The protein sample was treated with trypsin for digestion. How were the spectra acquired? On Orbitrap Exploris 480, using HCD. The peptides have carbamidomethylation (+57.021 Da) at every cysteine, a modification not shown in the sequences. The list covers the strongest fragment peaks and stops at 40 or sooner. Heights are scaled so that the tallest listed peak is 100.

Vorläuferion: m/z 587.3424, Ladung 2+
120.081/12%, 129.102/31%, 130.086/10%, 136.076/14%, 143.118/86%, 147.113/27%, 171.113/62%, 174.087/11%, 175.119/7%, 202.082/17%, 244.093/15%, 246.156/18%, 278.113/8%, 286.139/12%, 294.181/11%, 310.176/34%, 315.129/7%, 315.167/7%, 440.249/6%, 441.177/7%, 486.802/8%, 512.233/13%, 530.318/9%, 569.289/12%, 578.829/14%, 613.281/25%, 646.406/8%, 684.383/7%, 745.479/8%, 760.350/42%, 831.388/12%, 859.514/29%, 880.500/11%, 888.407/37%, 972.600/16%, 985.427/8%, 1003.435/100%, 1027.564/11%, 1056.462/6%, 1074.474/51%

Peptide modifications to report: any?
No.

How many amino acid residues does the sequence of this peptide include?
It has 10 residues.

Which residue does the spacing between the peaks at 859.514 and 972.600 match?
Taking the difference yields 113.086, in agreement with leucine or isoleucine (L/I), residue mass 113.084.

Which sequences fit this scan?
* NSLNVRPVFK (confidence 99%)

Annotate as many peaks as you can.
y1-18 = 129.102 | y7 = 859.514 | y1 = 147.113 | b2 = 202.082 | y8 = 972.600 | parent-17^2+ = 578.829 | imm F = 120.081 | b8 = 880.500 | y2 = 294.181 | a2 = 174.087 | b9 = 1027.564 | y1-17 = 130.086 | y9^2+ = 530.318 | y5 = 646.406 | y6 = 745.479 | y8^2+ = 486.802 | b3 = 315.167 | b6 = 684.383
Likely interfering peptide: VADGAFTSDYK [z=2] - b2 = 171.113 | b3 = 286.139 | y2 = 310.176 | y4 = 512.233 | y5 = 613.281 | y6 = 760.350 | y7 = 831.388 | y8 = 888.407 | y9 = 1003.435 | y10 = 1074.474